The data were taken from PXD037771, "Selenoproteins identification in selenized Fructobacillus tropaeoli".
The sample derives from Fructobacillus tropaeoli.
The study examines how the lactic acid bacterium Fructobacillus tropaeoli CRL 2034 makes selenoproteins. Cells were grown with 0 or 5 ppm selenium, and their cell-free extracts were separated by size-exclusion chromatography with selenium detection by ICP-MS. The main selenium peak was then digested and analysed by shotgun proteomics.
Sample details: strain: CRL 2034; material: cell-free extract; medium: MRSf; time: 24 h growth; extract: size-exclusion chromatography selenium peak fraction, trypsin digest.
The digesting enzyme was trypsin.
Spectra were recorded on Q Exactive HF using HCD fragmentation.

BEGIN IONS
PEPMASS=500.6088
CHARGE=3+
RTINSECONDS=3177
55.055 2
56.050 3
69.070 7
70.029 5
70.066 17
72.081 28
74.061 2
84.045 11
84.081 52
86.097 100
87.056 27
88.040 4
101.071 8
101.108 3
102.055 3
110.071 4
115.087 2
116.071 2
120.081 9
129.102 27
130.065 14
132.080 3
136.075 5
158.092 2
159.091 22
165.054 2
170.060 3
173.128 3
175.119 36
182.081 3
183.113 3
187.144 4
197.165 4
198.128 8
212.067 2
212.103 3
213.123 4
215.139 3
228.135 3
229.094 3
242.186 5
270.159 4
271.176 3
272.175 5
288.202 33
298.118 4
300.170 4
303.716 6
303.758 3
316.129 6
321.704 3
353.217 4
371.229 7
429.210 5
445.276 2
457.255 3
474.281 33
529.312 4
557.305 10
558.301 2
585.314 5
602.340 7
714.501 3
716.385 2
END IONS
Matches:
- KLEWINNQWIR	99%
Mods: none
Theoretical neutral mass: 1498.8045 Da
Error: +0.1 ppm
Cleavages seen: 8 of 10
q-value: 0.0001
Protein's organism: Fructobacillus tropaeoli
Observed mass: 1498.805 Da
Residues whose order the peaks leave open: K1-L2, I5-N6
Fragment ions: 86.10 (immonium L/I), 84.08 (immonium K-NH3), 175.12 (y1), 288.20 (y2), 474.28 (y3), 87.06 (immonium N), 159.09 (immonium W), 84.05 (immonium E-H2O), 557.31 (b4), 101.07 (immonium Q), 602.34 (y4), 371.23 (b3), 316.13 (int(EW)), 585.31 (y4-NH3), 429.21 (int(LEW)), 272.18 (int(WI-CO)), 242.19 (b2), 529.31 (a4), 353.22 (b3-H2O), 300.17 (int(WI)), 298.12 (int(EW-H2O)), 228.14 (int(IN)), 102.06 (immonium E), 229.09 (int(NN)), 101.11 (a1), 271.18 (y2-NH3), 457.26 (y3-NH3), 716.39 (y5), 158.09 (y1-NH3)